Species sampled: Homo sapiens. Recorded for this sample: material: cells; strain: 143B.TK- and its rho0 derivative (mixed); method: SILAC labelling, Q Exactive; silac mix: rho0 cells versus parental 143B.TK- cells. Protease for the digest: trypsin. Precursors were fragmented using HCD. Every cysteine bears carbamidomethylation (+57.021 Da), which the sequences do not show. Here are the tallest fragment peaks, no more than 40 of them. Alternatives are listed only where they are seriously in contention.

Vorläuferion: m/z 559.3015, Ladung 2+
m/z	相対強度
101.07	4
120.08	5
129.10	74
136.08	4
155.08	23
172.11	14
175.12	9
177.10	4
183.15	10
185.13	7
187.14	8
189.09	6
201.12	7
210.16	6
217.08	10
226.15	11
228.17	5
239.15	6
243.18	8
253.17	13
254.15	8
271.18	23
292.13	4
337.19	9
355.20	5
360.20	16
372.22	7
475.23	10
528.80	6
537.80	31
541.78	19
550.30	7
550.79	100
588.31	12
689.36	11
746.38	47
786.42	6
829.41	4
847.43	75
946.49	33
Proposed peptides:
#1 [+43.0058]-KVTGTLDANR, probability 99%
Mods: carbamylation on the N-terminus
Theoretical neutral mass: 1116.5887 Da
Precursor mass error: -0.3 ppm
Bond coverage: 8 of 9
Protein's organism: Homo sapiens
Observed mass: 1116.588 Da
What each peak is: 175.12 [y1] | 360.20 [y3] | 475.23 [y4] | 588.31 [y5] | 689.36 [y6] | 746.38 [y7] | 847.43 [y8] | 946.49 [y9] | 172.11 [b1] | 271.18 [b2] | 372.22 [b3] | 829.41 [y8-H2O] | 253.17 [b2-H2O] | 254.15 [b2-NH3] | 355.20 [b3-NH3] | 243.18 [a2] | 550.30 [precursor-H2O^2] | 550.79 [precursor-NH3^2] | 201.12 [int VT]